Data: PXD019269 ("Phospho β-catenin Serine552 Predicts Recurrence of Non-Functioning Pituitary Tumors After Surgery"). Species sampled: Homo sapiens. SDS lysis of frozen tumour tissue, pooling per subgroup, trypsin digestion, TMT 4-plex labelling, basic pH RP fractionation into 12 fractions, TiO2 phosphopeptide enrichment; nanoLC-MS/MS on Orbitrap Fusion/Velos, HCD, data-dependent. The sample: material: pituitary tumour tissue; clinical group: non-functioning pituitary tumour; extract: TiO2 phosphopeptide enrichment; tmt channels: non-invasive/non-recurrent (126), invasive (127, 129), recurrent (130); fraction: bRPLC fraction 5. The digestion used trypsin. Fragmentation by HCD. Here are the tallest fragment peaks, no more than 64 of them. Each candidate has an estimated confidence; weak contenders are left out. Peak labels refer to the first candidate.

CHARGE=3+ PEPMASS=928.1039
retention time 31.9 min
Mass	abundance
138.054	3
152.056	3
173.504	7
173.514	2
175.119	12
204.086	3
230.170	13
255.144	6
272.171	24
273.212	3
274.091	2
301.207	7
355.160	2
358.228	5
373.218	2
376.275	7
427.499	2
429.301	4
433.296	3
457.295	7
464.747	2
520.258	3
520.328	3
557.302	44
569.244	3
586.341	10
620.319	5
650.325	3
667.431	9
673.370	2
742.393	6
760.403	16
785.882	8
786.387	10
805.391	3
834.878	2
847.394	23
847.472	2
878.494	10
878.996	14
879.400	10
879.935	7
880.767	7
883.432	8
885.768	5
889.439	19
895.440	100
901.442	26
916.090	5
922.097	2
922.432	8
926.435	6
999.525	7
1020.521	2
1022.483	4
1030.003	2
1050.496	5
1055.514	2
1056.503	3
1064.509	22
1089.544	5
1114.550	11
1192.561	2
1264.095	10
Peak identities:
895.44: precursor-H3PO4+++
557.30: y5
272.17: y2
1064.51: b19-H3PO4++
760.40: b6
230.17: tag ion
175.12: y1
1114.55: b10
586.34: b4
786.39: y14-H3PO4++ isotope
785.88: y14-H3PO4++
922.43: precursor-NH3+++
301.21: b1
999.53: b9
457.30: b3
742.39: b6-H2O
255.14: y2-NH3
620.32: y11-H3PO4++
358.23: b2
429.30: a3
273.21: a1
520.26: y9-H3PO4++
569.24: y9++
355.16: int PAAD
1192.56: y23-H3PO4++
922.10: precursor-H2O+++
373.22: y3
834.88: y14++
673.37: b5
1030.00: b18++
Peptide: (+229.16)-AGVESSPAADTTELSPC(+57.02)RS(+79.97)PSTPR, probability 0.98
Molecular formula: C108[13C]4H186N32[15N]O45PS
Calculated mass: 2781.2843 Da
Intensity explained: 61%
Bonds covered: 14 of 23
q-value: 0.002
Protein's organism: Homo sapiens
Measured neutral mass: 2781.290 Da
Order not shown by the fragments: P7-A9, T11-S15, P16-R18, P20-S21